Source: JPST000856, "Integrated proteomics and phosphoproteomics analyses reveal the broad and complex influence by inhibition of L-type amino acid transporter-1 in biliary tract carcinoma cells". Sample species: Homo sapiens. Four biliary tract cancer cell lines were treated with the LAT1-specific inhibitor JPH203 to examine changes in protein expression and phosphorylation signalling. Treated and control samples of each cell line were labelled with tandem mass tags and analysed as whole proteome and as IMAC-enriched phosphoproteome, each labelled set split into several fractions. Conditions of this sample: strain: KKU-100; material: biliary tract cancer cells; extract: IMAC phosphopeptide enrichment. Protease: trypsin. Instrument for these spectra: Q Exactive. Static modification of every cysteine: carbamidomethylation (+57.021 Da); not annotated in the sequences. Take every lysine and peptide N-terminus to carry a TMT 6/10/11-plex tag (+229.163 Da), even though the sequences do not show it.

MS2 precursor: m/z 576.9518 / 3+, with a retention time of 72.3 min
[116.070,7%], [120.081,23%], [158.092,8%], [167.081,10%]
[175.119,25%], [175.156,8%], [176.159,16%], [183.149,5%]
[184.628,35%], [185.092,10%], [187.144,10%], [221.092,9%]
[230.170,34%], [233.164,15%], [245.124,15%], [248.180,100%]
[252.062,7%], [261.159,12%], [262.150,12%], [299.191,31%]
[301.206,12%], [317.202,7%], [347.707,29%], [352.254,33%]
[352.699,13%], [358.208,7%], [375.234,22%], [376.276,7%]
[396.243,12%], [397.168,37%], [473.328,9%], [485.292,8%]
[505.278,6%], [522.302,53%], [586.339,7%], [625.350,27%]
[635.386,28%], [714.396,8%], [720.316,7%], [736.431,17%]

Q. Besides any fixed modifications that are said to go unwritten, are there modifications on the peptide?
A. Yes - phosphorylation on S1.

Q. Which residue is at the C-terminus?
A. Arginine, i.e. R.

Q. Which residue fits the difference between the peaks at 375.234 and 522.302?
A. Peak-to-peak difference 147.068; matches phenylalanine (F), residue mass 147.068.

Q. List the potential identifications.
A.
1. S(+79.97)PPEGDTTLFLSR (prob. 98%)

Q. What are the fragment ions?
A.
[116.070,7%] [n/a], [120.081,23%] [imm. F], [158.092,8%] [y1-NH3], [167.081,10%] [n/a]
[175.119,25%] [y1], [175.156,8%] [n/a], [176.159,16%] [n/a], [183.149,5%] [n/a]
[184.628,35%] [n/a], [185.092,10%] [n/a], [187.144,10%] [n/a], [221.092,9%] [n/a]
[230.170,34%] [whole tag], [233.164,15%] [n/a], [245.124,15%] [y2-NH3], [248.180,100%] [n/a]
[252.062,7%] [n/a], [261.159,12%] [n/a], [262.150,12%] [y2], [299.191,31%] [n/a]
[301.206,12%] [n/a], [317.202,7%] [n/a], [347.707,29%] [n/a], [352.254,33%] [n/a]
[352.699,13%] [n/a], [358.208,7%] [y3-NH3], [375.234,22%] [y3], [376.276,7%] [n/a]
[396.243,12%] [b2-H3PO4], [397.168,37%] [b1], [473.328,9%] [n/a], [485.292,8%] [n/a]
[505.278,6%] [n/a], [522.302,53%] [y4], [586.339,7%] [n/a], [625.350,27%] [n/a]
[635.386,28%] [y5], [714.396,8%] [n/a], [720.316,7%] [b4], [736.431,17%] [y6]

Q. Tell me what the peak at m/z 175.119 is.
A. The ion y1 gives the peak at m/z 175.119; it corresponds to the last residue (R), charge 1+.

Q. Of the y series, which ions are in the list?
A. y1, y2, y3, y4, y5 and y6.